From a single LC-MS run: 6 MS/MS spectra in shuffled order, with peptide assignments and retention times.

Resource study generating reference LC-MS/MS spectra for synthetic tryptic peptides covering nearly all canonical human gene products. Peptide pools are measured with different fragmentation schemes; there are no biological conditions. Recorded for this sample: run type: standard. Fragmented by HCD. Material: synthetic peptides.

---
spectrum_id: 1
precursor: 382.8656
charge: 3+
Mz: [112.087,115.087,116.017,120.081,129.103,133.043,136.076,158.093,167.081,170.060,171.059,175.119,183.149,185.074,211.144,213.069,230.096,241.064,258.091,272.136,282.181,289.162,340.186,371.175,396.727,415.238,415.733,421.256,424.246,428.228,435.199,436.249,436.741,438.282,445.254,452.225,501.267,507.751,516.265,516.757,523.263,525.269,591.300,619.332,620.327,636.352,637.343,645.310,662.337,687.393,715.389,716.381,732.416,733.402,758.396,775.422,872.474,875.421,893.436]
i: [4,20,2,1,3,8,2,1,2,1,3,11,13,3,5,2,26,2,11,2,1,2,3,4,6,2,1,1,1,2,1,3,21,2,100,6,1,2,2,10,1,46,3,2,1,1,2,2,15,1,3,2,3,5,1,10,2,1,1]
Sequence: PC[Carbamidomethyl]PLARYNR
How sure: 0.99
Fragment ions: 175.119 (y1), 289.162 (y2), 452.225 (y3), 340.186 (y5^2), 396.727 (y6^2), 445.254 (y7^2), 525.269 (y8^2), 258.091 (b2), 158.093 (y1-NH3), 272.136 (y2-NH3), 435.199 (y3-NH3), 591.300 (y4-NH3), 662.337 (y5-NH3), 775.422 (y6-NH3), 872.474 (y7-NH3), 436.741 (y7-NH3^2), 516.757 (y8-NH3^2), 230.096 (a2), 183.149 (int(PL-CO)), 211.144 (int(PL)), 282.181 (int(PLA)), 371.175 (int(C[Carbamidomethyl]PL)), 438.282 (int(PLAR)), 715.389 (int(PLARYN)), 112.087 (immonium R-NH3), 133.043 (immonium C(cam)), 136.076 (immonium Y)
RT: 18.9 min

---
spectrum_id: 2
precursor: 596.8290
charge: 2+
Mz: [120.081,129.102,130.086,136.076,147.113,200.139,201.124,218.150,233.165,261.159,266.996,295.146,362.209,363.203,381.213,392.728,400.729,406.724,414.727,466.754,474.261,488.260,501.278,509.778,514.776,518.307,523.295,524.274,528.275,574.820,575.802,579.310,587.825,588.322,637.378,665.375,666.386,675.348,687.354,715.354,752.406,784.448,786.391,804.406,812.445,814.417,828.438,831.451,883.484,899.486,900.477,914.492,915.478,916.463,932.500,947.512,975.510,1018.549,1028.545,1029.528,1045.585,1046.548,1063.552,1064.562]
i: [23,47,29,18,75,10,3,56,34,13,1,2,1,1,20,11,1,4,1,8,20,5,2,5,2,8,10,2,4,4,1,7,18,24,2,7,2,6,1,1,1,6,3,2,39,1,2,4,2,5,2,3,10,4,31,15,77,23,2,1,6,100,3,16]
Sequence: FLTRFFYAK
How sure: 0.99
Fragment ions: 147.113 (y1), 218.150 (y2), 381.213 (y3), 528.275 (y4), 675.348 (y5), 831.451 (y6), 932.500 (y7), 466.754 (y7^2), 1045.585 (y8), 523.295 (y8^2), 261.159 (b2), 362.209 (b3), 518.307 (b4), 665.375 (b5), 812.445 (b6), 406.724 (b6^2), 975.510 (b7), 488.260 (b7^2), 1046.548 (b8), 129.102 (y1-H2O), 130.086 (y1-NH3), 200.139 (y2-H2O), 201.124 (y2-NH3), 363.203 (y3-H2O), 814.417 (y6-NH3), 914.492 (y7-H2O), 915.478 (y7-NH3), 501.278 (b4-NH3), 1028.545 (b8-H2O), 1029.528 (b8-NH3), 514.776 (b8-H2O^2), 233.165 (a2), 637.378 (a5), 784.448 (a6), 947.512 (a7), 1018.549 (a8), 587.825 (p-H2O^2), 588.322 (p-NH3^2), 295.146 (int(FF)), 120.081 (immonium F), 136.076 (immonium Y)
RT: 39.1 min

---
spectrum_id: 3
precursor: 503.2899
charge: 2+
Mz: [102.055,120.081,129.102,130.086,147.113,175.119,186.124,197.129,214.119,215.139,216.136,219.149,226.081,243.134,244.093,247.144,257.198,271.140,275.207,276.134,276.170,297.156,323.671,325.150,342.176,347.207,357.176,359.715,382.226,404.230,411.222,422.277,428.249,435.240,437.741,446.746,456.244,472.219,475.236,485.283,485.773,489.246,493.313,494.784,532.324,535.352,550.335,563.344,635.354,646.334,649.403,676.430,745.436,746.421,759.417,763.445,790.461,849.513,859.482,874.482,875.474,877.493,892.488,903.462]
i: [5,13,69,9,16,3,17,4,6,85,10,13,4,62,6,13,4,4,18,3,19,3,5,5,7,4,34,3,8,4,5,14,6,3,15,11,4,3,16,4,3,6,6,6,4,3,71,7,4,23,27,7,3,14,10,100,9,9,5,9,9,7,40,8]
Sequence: LENVGAFKK
How sure: 0.99
Fragment ions: 147.113 (y1), 275.207 (y2), 422.277 (y3), 493.313 (y4), 550.335 (y5), 649.403 (y6), 763.445 (y7), 382.226 (y7^2), 892.488 (y8), 446.746 (y8^2), 243.134 (b2), 357.176 (b3), 456.244 (b4), 129.102 (y1-H2O), 130.086 (y1-NH3), 257.198 (y2-H2O), 746.421 (y7-NH3), 874.482 (y8-H2O), 437.741 (y8-H2O^2), 215.139 (a2), 428.249 (a4), 186.124 (int(NV-CO)), 214.119 (int(NV)), 226.081 (int(EN-H2O)), 244.093 (int(EN)), 271.140 (int(NVG)), 276.134 (int(GAF)), 276.170 (int(FK)), 342.176 (int(NVGA)), 347.207 (int(AFK)), 404.230 (int(GAFK)), 102.055 (immonium E), 120.081 (immonium F)
RT: 21.1 min

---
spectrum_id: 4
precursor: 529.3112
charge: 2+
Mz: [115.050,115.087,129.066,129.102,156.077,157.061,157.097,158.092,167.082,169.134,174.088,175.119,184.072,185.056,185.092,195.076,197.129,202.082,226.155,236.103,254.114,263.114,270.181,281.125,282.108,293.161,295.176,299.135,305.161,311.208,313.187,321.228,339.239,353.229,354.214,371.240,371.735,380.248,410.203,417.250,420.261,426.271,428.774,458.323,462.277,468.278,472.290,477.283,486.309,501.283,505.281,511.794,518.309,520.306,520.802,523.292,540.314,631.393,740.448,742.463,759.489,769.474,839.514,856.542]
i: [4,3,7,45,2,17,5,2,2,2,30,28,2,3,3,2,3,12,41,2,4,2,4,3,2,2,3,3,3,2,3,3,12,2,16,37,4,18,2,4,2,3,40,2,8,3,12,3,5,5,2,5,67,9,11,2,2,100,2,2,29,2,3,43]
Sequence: NSPKLFPVR
How sure: 0.99
Fragment ions: 175.119 (y1), 371.240 (y3), 518.309 (y4), 631.393 (y5), 759.489 (y6), 380.248 (y6^2), 856.542 (y7), 428.774 (y7^2), 472.290 (y8^2), 202.082 (b2), 299.135 (b3), 540.314 (b5), 158.092 (y1-NH3), 353.229 (y3-H2O), 354.214 (y3-NH3), 501.283 (y4-NH3), 742.463 (y6-NH3), 371.735 (y6-NH3^2), 839.514 (y7-NH3), 420.261 (y7-NH3^2), 184.072 (b2-H2O), 185.056 (b2-NH3), 281.125 (b3-H2O), 282.108 (b3-NH3), 410.203 (b4-NH3), 523.292 (b5-NH3), 174.088 (a2), 520.306 (p-H2O^2), 520.802 (p-NH3^2), 157.097 (int(SP-CO)), 167.082 (int(SP-H2O)), 169.134 (int(PV-CO)), 185.092 (int(SP)), 197.129 (int(PV)), 226.155 (int(PK)), 295.176 (int(SPK-H2O)), 313.187 (int(SPK)), 339.239 (int(PKL)), 426.271 (int(SPKL)), 486.309 (int(PKLF))
RT: 29.0 min

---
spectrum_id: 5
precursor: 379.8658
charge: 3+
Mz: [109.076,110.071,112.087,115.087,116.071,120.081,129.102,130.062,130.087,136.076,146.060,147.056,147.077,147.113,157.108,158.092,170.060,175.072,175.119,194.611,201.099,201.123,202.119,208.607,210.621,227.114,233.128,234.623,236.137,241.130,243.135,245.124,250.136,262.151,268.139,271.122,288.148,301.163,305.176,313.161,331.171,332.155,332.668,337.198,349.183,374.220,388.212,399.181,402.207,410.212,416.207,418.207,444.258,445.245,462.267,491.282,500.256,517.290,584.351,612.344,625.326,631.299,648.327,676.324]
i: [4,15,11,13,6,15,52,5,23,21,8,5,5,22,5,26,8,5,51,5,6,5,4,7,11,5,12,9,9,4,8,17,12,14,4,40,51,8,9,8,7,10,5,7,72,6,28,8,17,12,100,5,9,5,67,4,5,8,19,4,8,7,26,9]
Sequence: MRQPYLSSR
How sure: 0.99
Fragment ions: 175.119 (y1), 262.151 (y2), 349.183 (y3), 462.267 (y4), 625.326 (y5), 288.148 (b2), 416.207 (b3), 208.607 (b3^2), 676.324 (b5), 157.108 (y1-H2O), 158.092 (y1-NH3), 245.124 (y2-NH3), 331.171 (y3-H2O), 332.155 (y3-NH3), 444.258 (y4-H2O), 445.245 (y4-NH3), 271.122 (b2-NH3), 399.181 (b3-NH3), 388.212 (a3), 648.327 (a5), 147.077 (int(SS-CO)), 175.072 (int(SS)), 201.123 (int(LS)), 112.087 (immonium R-NH3), 136.076 (immonium Y)
RT: 19.9 min

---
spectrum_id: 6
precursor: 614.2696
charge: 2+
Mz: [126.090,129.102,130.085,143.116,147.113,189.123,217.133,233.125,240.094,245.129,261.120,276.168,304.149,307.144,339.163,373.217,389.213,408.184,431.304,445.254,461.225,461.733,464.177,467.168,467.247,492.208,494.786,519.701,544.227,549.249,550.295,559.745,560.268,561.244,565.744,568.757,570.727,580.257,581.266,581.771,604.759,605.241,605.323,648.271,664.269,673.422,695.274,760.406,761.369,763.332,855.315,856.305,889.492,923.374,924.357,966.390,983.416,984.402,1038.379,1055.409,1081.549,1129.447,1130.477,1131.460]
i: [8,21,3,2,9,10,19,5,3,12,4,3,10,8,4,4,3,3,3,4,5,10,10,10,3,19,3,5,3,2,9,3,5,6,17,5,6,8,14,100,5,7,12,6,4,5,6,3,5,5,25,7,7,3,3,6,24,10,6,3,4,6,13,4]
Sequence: PFKC[Carbamidomethyl]DIC[Carbamidomethyl]C[Carbamidomethyl]K
How sure: 0.99
Fragment ions: 147.113 (y1), 307.144 (y2), 467.168 (y3), 580.257 (y4), 695.274 (y5), 855.315 (y6), 983.416 (y7), 492.208 (y7^2), 1130.477 (y8), 565.744 (y8^2), 245.129 (b2), 373.217 (b3), 648.271 (b5), 761.369 (b6), 129.102 (y1-H2O), 130.085 (y1-NH3), 966.390 (y7-NH3), 217.133 (a2)
RT: 19.4 min